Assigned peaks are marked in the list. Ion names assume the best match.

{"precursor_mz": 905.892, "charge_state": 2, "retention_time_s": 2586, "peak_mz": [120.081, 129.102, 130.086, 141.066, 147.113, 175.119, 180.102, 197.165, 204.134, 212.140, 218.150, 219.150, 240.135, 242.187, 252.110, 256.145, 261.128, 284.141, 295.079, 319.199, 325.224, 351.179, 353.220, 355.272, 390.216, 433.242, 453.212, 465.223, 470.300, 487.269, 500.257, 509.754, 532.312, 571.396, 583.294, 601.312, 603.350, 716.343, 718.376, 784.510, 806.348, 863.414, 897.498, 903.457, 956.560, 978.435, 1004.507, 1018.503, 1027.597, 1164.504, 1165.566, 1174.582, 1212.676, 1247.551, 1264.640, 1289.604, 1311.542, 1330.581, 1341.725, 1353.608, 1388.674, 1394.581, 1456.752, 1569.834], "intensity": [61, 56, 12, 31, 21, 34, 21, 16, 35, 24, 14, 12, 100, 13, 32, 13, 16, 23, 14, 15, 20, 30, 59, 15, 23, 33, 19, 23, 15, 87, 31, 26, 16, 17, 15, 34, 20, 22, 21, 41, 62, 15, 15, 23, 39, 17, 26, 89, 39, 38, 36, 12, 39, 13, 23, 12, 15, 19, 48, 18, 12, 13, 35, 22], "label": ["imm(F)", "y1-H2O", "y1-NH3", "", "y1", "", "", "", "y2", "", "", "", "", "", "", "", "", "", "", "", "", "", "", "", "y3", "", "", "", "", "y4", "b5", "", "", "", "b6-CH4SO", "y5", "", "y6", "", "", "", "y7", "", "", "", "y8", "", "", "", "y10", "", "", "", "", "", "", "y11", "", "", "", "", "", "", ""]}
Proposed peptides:
- (ac)-GGVIMM(ox)GEDFDNPWGK | moderate

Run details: The origin of the sample is Prevotella intermedia ATCC 25611 = DSM 20706. The sample: strain: ATCC 25611; medium: brain-heart infusion and tryptic soy broth with hemin, vitamin K and cysteine; time: 24 h growth. The peptides come from proteins digested with trypsin. The instrument was Orbitrap Fusion Lumos.